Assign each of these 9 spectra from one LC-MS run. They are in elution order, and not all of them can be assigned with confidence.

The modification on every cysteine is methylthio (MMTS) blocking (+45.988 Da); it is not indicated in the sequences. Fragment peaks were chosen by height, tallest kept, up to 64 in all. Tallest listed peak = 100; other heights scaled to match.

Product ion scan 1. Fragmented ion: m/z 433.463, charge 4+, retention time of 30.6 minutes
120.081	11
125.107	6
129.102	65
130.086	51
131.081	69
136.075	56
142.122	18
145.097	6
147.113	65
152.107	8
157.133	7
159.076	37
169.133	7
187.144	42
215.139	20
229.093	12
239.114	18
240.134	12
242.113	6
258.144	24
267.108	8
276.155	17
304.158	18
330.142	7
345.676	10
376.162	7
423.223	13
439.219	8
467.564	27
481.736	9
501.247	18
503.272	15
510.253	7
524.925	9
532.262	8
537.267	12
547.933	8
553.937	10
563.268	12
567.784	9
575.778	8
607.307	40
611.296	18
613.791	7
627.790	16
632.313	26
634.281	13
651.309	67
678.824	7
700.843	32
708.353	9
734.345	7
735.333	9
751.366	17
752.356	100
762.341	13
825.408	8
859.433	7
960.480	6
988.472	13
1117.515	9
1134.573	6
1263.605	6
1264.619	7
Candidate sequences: {"ASATHEEIREPAYEK": "firm"}
Identified fragments: a2 at 131.081; y1 at 147.113; y1-H2O at 129.102; imm. Y at 136.075; y1-NH3 at 130.086; y5 at 607.307; b2 at 159.076; y11^2 at 700.843; y11^3 at 467.564; y10^2 at 632.313; y2-H2O at 258.144; b11^2 at 611.296; internal TH at 239.114; y5^2 at 304.158; y12^3 at 501.247; y2 at 276.155; y12^2 at 751.366; y8^2 at 503.272; y14^3 at 553.937; y13^3 at 524.925; y3 at 439.219; internal HE at 267.108; y4 at 510.253; y9 at 1134.573

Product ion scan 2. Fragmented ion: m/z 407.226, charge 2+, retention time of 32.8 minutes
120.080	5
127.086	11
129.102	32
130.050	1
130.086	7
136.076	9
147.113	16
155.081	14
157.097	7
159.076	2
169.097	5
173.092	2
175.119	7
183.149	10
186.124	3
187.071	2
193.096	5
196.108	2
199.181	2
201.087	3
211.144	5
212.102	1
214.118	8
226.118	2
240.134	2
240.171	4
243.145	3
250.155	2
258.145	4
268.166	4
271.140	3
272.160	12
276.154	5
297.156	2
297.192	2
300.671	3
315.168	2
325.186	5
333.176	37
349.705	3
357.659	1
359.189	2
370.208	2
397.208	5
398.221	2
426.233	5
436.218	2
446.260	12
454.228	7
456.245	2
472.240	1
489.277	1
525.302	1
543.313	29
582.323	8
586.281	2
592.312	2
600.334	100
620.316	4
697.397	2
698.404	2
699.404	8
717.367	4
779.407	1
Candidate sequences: {"GGVGPIGEK": "firm"}
Identified fragments: y6 at 600.334; y3 at 333.176; y1-H2O at 129.102; y5 at 543.313; y1 at 147.113; internal GP at 155.081; y4 at 446.260; y5^2 at 272.160; internal GP-CO at 127.086; internal PI-CO at 183.149; b3 at 214.118; y7 at 699.404; y6-H2O at 582.323; y1-NH3 at 130.086; internal GV at 157.097; internal GPIG at 325.186; internal PI at 211.144; internal PIGE at 397.208; y2 at 276.154; internal GPI at 268.166; y2-H2O at 258.145; b4 at 271.140; a4 at 243.145; a3 at 186.124; y6^2 at 300.671; internal GE-CO at 159.076; internal GE at 187.071; b3-H2O at 196.108; precursor-H2O^2 at 398.221; y3-H2O at 315.168; y5-H2O at 525.302

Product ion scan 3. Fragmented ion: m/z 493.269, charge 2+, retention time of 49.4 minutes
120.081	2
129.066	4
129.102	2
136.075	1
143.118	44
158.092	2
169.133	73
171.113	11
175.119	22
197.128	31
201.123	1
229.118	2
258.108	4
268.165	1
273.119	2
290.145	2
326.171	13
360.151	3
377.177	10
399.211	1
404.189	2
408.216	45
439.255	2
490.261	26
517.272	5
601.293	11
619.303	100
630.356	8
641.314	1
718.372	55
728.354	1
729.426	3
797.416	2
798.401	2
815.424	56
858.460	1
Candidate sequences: {"AVPVELSDR": "firm"}
Identified fragments: y5 at 619.303; internal VP-CO at 169.133; y7 at 815.424; y6 at 718.372; y7^2 at 408.216; a2 at 143.118; internal VP at 197.128; y4 at 490.261; y1 at 175.119; internal PVE at 326.171; y5-H2O at 601.293; b2 at 171.113; y3 at 377.177; y3-NH3 at 360.151; internal PVEL at 439.255; internal VE at 229.118; y2-NH3 at 273.119; y2 at 290.145; y7-NH3 at 798.401; y7-H2O at 797.416; y1-NH3 at 158.092; internal LS at 201.123; b3 at 268.165; y7-H2O^2 at 399.211; internal PVELSD at 641.314

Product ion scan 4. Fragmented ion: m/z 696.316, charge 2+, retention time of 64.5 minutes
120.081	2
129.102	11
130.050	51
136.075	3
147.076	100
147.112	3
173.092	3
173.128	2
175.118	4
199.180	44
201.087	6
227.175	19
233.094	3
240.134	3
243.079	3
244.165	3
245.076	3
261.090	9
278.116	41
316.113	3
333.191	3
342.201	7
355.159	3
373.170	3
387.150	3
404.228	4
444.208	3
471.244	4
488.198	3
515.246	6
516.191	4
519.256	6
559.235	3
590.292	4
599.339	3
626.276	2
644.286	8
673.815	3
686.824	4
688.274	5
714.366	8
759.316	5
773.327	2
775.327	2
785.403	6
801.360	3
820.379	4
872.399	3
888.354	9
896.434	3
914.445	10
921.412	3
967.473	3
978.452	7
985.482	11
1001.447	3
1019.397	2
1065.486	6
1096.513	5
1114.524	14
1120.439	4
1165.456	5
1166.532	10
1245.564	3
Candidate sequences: {"LLDEKDAEAEMQ": "good"}
Identified fragments: y1 at 147.076; y1-NH3 at 130.050; a2 at 199.180; y2 at 278.116; b2 at 227.175; b10 at 1114.524; b9 at 985.482; b8 at 914.445; y2-NH3 at 261.090; b6 at 714.366; b3 at 342.201; b7 at 785.403; internal AE at 201.087; y10 at 1165.456; b10-H2O at 1096.513; b4 at 471.244; internal DAE at 316.113; internal AE-CO at 173.092; internal EKDA at 444.208; internal DAEA at 387.150; b5 at 599.339; internal DEKD at 488.198; internal DEK at 373.170; internal DE at 245.076; b8-H2O at 896.434; internal DEK-H2O at 355.159; b9-H2O at 967.473; b11 at 1245.564

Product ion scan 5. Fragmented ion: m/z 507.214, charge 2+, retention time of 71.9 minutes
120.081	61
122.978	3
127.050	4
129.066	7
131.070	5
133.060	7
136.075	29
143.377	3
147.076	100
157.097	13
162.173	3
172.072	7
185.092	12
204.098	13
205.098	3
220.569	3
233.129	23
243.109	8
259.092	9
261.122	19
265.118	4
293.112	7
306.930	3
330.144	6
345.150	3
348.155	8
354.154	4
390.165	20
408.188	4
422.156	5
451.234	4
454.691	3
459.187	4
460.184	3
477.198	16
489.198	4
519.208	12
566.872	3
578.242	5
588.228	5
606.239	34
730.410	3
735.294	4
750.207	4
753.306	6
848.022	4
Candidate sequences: {"SPYEEFGGGA": "firm"}
Identified fragments: y2 at 147.076; imm. F at 120.081; b5 at 606.239; imm. Y at 136.075; internal PYE at 390.165; y4 at 261.122; b4 at 477.198; y3 at 204.098; a2 at 157.097; b2 at 185.092; internal PYEE at 519.208; internal EE at 259.092; b3 at 348.155; y4-H2O at 243.109; internal YE at 293.112; internal GGG at 172.072; y2-H2O at 129.066; b3-H2O at 330.144; b6 at 753.306; b5-H2O at 588.228; a5 at 578.242; internal YEE at 422.156; y5 at 408.188; b4-H2O at 459.187; b6-H2O at 735.294; internal YE-CO at 265.118; internal FG at 205.098

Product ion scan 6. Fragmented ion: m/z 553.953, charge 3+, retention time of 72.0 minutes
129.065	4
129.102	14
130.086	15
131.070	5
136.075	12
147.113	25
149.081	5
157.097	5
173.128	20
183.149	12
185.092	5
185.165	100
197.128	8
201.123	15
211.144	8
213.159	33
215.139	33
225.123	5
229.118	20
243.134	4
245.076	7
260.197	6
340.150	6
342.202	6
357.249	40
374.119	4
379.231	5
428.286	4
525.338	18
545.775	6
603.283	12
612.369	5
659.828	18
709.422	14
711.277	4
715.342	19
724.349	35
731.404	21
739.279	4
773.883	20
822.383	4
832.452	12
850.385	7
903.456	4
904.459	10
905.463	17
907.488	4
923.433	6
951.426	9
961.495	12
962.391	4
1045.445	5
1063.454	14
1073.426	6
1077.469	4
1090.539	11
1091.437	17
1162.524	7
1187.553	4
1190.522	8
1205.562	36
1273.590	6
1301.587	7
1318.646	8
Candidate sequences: {"IVEIDEETPSPAPLK with a sodium ion in place of a proton (+21.982 Da) (unlocalised)": "good"}
Identified fragments: a2 at 185.165; y3 at 357.249; y11 at 1205.562; y13^2 at 724.349; b2 at 213.159; internal EI-CO at 215.139; y1 at 147.113; y14^2 at 773.883; internal VE at 229.118; y13-H2O^2 at 715.342; y12^2 at 659.828; y5 at 525.338; internal VE-CO at 201.123; y1-NH3 at 130.086; y7 at 709.422; y1-H2O at 129.102; y9 at 961.495; y11^2 at 603.283; internal PL-CO at 183.149; y10 at 1090.539; b8 at 951.426; y12 at 1318.646; internal PL at 211.144; b7 at 850.385; internal DE at 245.076; y2 at 260.197; b3 at 342.202; a8 at 923.433; y10^2 at 545.775; y6 at 612.369; internal PS-CO at 157.097; internal EI-H2O at 225.123; internal PAPL at 379.231; internal PS at 185.092; y4 at 428.286; internal EI at 243.134; y11-H2O at 1187.553; a7 at 822.383

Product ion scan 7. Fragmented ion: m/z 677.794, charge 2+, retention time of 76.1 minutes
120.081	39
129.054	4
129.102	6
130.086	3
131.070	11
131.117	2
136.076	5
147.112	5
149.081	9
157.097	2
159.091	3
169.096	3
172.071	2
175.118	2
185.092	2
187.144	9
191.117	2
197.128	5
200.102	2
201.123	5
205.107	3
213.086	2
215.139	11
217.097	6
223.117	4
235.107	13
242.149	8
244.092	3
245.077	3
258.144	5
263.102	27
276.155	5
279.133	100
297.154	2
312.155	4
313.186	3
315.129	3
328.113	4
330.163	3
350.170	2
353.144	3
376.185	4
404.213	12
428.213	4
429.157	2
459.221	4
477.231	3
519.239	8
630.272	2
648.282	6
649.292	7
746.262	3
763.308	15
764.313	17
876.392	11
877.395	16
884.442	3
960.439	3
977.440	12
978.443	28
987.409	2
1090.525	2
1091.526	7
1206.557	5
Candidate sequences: {"IQADMTDETAPY": "fair"}
Identified fragments: y2 at 279.133; b2 at 242.149; imm. Y at 136.076; b4 at 428.213; internal QAD at 315.129; b3 at 313.186; b9-H2O at 987.409; y3 at 350.170

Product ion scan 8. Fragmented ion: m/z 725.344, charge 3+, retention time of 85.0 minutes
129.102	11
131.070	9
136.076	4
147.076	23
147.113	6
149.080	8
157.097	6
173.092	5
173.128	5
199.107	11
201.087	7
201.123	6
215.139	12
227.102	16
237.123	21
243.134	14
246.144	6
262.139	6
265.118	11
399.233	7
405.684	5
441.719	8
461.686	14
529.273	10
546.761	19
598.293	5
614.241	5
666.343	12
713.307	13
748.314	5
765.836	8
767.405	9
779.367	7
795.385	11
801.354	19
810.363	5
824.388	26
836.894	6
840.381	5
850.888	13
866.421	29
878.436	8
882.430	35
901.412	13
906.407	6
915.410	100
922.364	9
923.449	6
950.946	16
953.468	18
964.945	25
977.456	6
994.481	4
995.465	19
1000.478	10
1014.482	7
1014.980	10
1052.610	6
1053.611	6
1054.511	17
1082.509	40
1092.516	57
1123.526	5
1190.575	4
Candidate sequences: {"IERPVGDDAEPEAEAVEVVGA plus a sodium ion in place of a proton (+21.982 Da), site not determined": "good"}
Identified fragments: b17^2 at 915.410; y11 at 1092.516; b10 at 1082.509; b8 at 882.430; y9 at 866.421; b18^2 at 964.945; y2 at 147.076; y10 at 995.465; b15^2 at 801.354; b9 at 953.468; a10 at 1054.511; internal EP at 227.102; b2 at 243.134; b16^2 at 850.888; a2 at 215.139; internal VG-CO at 129.102; y8 at 795.385; internal EP-CO at 199.107; b19^2 13C at 1014.980; b7 at 767.405; b14^2 at 765.836; b8^2 at 441.719; b3 at 399.233; internal AE at 201.087; b19^2 at 1014.482; y3 at 246.144; internal VG at 157.097; b17-H2O^2 at 906.407; y10-H2O at 977.456; internal AE-CO at 173.092

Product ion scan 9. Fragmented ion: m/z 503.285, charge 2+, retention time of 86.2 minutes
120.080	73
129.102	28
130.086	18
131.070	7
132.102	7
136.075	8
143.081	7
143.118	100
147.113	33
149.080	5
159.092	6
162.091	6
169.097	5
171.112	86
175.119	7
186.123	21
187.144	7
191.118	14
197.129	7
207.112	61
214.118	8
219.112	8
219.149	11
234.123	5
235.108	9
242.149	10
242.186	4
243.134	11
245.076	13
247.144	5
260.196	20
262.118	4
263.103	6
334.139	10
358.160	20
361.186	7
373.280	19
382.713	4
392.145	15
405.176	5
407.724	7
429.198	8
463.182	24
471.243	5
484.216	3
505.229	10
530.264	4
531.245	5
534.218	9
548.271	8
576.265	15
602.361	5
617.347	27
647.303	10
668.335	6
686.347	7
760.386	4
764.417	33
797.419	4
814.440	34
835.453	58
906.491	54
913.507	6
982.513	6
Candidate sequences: {"VAAFDELLK": "firm"}
Identified fragments: a2 at 143.118; b2 at 171.112; imm. F at 120.080; y7 at 835.453; y8 at 906.491; y1 at 147.113; y6 at 764.417; y1-H2O at 129.102; y5 at 617.347; internal AFDE at 463.182; y2 at 260.196; internal DEL at 358.160; y3 at 373.280; y1-NH3 at 130.086; internal FDE at 392.145; internal AF-CO at 191.118; internal DE at 245.076; internal EL at 243.134; internal AFD at 334.139; internal FDEL at 505.229; b3 at 242.149; internal FD-CO at 235.108; internal AF at 219.112; internal AA at 143.081; internal FD at 263.103; internal AAFD at 405.176; internal DELL at 471.243; y6^2 at 382.713; y2-H2O at 242.186

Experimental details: Sample species: Marchantia polymorpha. Digest: trypsin. Setup: Orbitrap Exploris 480, HCD.